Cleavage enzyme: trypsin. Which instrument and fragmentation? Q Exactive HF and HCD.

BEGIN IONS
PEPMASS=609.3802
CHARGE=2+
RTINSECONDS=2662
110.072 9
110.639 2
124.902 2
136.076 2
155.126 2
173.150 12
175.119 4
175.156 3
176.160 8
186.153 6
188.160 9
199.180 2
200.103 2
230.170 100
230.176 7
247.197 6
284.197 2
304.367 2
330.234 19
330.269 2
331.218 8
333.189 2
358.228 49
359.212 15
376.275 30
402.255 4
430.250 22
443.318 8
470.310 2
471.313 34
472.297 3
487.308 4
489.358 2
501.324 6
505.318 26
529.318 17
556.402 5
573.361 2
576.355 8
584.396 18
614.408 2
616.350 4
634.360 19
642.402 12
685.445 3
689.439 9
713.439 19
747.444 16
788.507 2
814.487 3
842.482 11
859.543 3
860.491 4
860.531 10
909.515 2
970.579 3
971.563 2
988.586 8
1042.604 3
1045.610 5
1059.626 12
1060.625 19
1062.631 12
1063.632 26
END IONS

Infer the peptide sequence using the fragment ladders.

The precursor, m/z 609.3802 with charge state 2+, has neutral mass 1216.746 Da.

y ions: C-terminus first, starting mass water plus a proton (19.018):
y1 376.275: +357.257 = K(+229.16)
y2 505.318: +129.043 = E
y3 576.355: +71.037 = A
y4 689.439: +113.084 = L/I
y5 788.507: +99.068 = V
y6 859.543: +71.036 = A
MH+ exceeds the last y ion by 358.21, corresponding to E with the terminal +229.16

In the b series, reading runs from the N-terminus and begins at a proton (1.007):
b1 359.212: +358.205 = E with the terminal +229.16
b2 430.250: +71.038 = A
b3 529.318: +99.068 = V
b4 642.402: +113.084 = L/I
b5 713.439: +71.037 = A
b6 842.482: +129.043 = E
From the last b ion to the whole peptide (MH+, less water): 357.26 = K(+229.16)

The matching sequence is [TMT6plex]-EAVLAEK[TMT6plex], which has a calculated mass of 1216.743 Da. The ladders do not distinguish L from I.

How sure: confident, 99%
Peak assignments: whole tag 230.17, y1 376.28, y2 505.32, b2 430.25, b5 713.44, b3 529.32, b1 359.21, b4 642.40, b6 842.48, y4 689.44, y3 576.36, a1 331.22, a3 501.32, y2-H2O 487.31, a2 402.26, y6 859.54, a6 814.49, a5 685.45, y5 788.51, a4 614.41, int. AVL 284.20